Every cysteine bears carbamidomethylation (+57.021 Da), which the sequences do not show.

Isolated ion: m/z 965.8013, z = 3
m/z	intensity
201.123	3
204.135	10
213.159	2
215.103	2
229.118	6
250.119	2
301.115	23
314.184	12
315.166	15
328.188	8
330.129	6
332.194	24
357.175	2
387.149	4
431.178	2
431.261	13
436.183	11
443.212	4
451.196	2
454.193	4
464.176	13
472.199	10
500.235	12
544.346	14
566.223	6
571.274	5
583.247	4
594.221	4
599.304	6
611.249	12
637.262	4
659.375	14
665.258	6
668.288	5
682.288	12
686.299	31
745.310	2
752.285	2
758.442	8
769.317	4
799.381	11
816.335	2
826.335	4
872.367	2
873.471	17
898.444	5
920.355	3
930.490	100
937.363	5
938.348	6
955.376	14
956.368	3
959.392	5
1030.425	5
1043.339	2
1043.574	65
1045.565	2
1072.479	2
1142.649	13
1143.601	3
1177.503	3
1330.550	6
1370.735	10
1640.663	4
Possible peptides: {"DANYFASGEPSATDVDLVLGDVDLVQGK": "high"}
Calculated monoisotopic mass: 2894.3822 Da | Error: -0.0 ppm | Bond coverage: 18 of 27 | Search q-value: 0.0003 | From protein: J domain-containing protein (BJF96_g3646, A0A2J8DTF0) | Position in protein: 369-396 | Species: Verticillium dahliae | Order not fixed by the main ion series: D1-N3, P10-D16, G27-K28
Annotation:
y2 204.135
y3 332.194
y4 431.261
y5 544.346
y6 659.375
y7 758.442
y8 873.471
y9 930.490
y10 1043.574
y11 1142.649
b3 301.115
b4 464.176
b5 611.249
b6 682.288
b7 769.317
b8 826.335
b9 955.376
b16 1640.663
y3-H2O 314.184
y3-NH3 315.166
b5-NH3 594.221
b6-NH3 665.258
b7-NH3 752.285
b9-H2O 937.363
b9-NH3 938.348
a4 436.183
internal DL-CO 201.123
internal LV 213.159
internal DV 215.103
internal DL 229.118
internal VDL 328.188
internal DVD 330.129
internal PSAT 357.175
internal GDVD 387.149
internal TDVD 431.178
internal DVDL 443.212
internal PSATDV 571.274

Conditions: Sample from Verticillium dahliae JR2. Sample conditions: strain: JR2; material: mycelium; medium: potato dextrose medium; time: 72 h growth; extract: GFP-Trap affinity pull-down. Proteins were cut into peptides with trypsin. The spectra were recorded on Q Exactive HF. Where isotope peaks gave a fragment's charge, it was converted to its singly charged m/z.